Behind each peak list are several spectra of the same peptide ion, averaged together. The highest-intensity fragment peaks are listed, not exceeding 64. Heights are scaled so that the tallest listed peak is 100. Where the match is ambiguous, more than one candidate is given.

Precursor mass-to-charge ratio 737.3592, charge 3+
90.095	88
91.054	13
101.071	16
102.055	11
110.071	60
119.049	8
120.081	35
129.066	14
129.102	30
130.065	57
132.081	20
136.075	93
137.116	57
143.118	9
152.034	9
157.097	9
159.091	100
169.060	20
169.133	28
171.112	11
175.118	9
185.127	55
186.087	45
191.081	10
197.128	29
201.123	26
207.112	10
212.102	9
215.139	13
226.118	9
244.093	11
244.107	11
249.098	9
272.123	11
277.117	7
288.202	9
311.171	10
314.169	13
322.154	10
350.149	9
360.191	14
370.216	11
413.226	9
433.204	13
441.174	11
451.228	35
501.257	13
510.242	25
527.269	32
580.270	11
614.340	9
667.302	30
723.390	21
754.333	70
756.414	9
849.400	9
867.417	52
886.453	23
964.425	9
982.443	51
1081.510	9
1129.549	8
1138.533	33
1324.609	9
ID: K(+8)FENPVYWGVDLSSEHER(+10)
ID confidence: 99%
Also possible: -
Chemical formula: C87[13C]12H142N20[15N]6O31
Monoisotopic mass: 2209.0559 Da
Matched intensity: 68%
Protein's organism: Escherichia coli
Order taken from the database: K1-E3, P5-V6
Fragment annotation:
mz,ion
185.127,y1
314.169,y2
451.228,y3
226.118,y3(2+)
580.270,y4
667.302,y5
754.333,y6
867.417,y7
982.443,y8
1081.510,y9
1138.533,y10
1324.609,y11
413.226,b3
527.269,b4
723.390,b6
886.453,b7
1129.549,b9
849.400,y7-H2O
964.425,y8-H2O
510.242,b4-NH3
129.102,int(GV-CO)
157.097,int(GV)
169.133,int(PV-CO)
197.128,int(PV)
201.123,int(LS)
212.102,int(NP)
244.093,int(EN)
244.107,int(WG)
272.123,int(GVD)
277.117,int(FE)
311.171,int(NPV)
322.154,int(YW-CO)
350.149,int(YW)
360.191,int(PVY)
441.174,int(SSEH)
102.055,Imm-E
110.071,Imm-H
120.081,Imm-F
136.075,Imm-Y
159.091,Imm-W

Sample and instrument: The biological source of the sample is Escherichia coli. Ion dissociation was performed by HCD.